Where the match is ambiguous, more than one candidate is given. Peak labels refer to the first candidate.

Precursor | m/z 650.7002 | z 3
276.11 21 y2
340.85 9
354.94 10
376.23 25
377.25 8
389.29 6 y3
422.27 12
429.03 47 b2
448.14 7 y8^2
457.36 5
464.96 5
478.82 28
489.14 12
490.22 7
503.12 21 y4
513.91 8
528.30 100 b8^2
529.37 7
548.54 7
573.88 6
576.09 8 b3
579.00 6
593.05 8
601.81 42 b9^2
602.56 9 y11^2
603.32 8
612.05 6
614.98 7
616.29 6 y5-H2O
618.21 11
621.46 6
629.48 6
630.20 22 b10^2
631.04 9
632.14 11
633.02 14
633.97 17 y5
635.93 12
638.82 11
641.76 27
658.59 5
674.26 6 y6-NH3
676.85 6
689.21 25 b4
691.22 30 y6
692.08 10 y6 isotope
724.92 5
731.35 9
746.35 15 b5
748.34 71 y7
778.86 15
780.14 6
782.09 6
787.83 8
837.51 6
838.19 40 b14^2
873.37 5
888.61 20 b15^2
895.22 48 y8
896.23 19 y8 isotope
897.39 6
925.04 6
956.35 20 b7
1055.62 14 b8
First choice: (tmt)-AQFIGPLVFGGMNLTR (confident, 99%)
PTMs: a TMT 6/10/11-plex tag on the N-terminus
Formula: C87[13C]4H145N22[15N]O22S
Theoretical neutral mass: 1949.0760 Da
Bond coverage: 13 of 15
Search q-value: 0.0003
From protein: Phosducin-like protein 3 (PDCL3, Q9H2J4)

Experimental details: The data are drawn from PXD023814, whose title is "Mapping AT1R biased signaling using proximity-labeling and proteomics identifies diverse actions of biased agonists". In terms of species, the sample is from Homo sapiens. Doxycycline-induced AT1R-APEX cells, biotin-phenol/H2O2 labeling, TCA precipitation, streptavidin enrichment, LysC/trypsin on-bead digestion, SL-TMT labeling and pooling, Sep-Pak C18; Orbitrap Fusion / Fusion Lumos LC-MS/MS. Sample conditions: material: cells (streptavidin-enriched proximity-labeled proteins); genotype: doxycycline-inducible AT1R-APEX overexpression; extract: biotin-streptavidin enrichment; method: TMT multiplexed labeling, Orbitrap. The proteins had been digested by trypsin. Fragmentation used: CID. Low-resolution MS/MS; allow 0.5 m/z on fragment masses.